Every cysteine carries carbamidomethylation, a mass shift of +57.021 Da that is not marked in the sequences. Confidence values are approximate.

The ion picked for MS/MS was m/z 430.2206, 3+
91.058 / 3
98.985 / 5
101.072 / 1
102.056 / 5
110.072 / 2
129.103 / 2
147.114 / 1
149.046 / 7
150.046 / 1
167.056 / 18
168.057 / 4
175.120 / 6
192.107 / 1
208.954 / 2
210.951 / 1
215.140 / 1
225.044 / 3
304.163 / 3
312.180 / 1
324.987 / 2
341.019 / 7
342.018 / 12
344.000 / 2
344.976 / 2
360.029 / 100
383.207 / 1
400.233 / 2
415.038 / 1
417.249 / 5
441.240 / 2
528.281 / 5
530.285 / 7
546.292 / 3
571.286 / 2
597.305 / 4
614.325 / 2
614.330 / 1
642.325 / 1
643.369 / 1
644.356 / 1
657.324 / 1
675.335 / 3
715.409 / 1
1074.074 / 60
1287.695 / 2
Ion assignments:
| m/z | ion |
|---|---|
| 102.056 | imm E |
| 175.120 | y1 |
| 192.107 | b3-NH3(2+) |
| 304.163 | y2 |
| 383.207 | b3-NH3 |
| 400.233 | b3 |
| 417.249 | y3 |
| 528.281 | y4-H2O |
| 546.292 | y4 |
| 597.305 | b5-NH3 |
| 614.325 | b5 |
| 657.324 | y5-H2O |
| 675.335 | y5 |
Candidate sequences: {"KRDVDEEIER": 0.90}
PTMs: none
Share of listed intensity explained: 14%
Backbone bonds with an ion: 6 of 9
Protein match: Chromosome partition protein MukB (mukB, A0A2T4Y0A0)
Position in protein: 653-662
Order taken from the database: K1-D3, V4-D5

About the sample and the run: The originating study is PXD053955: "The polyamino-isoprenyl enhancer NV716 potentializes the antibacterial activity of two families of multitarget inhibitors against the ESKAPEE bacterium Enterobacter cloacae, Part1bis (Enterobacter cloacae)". Derived from Enterobacter cloacae. Conditions of this sample: strain: ATCC 23355; material: cell lysate; extract: streptavidin enrichment of click-labelled proteins. The protease here was trypsin. Data acquired on Q Exactive Plus. The software merged each recognised isotope cluster into one peak at charge 1.